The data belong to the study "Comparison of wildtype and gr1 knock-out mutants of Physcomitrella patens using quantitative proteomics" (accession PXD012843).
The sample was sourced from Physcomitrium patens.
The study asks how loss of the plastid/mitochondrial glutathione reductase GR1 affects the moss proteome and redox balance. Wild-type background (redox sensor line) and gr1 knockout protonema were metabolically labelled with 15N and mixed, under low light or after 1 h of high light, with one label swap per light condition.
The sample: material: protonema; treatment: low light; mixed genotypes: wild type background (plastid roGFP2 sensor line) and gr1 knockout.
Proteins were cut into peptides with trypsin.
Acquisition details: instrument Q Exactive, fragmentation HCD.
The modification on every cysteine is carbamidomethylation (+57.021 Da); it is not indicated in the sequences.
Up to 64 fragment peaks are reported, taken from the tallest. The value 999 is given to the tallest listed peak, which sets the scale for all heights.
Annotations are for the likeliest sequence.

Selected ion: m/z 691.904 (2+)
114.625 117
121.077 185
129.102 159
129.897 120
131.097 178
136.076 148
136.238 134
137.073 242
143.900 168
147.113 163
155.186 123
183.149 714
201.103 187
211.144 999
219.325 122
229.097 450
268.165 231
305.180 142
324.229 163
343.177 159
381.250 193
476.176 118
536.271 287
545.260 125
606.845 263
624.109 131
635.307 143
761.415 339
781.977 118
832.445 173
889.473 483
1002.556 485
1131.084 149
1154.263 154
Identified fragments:
147.113,y_1
305.180,y_3
761.415,y_9
832.445,y_10
889.473,y_11
1002.556,y_12
606.845,y_14++
268.165,b_3
381.250,b_4
129.102,y_1-H2O
324.229,int IPI
Sequences that fit:
1. GIPIIGAGAGTGISAK, high
Theoretical neutral mass: 1381.7929 Da
Bond coverage: 8 of 15
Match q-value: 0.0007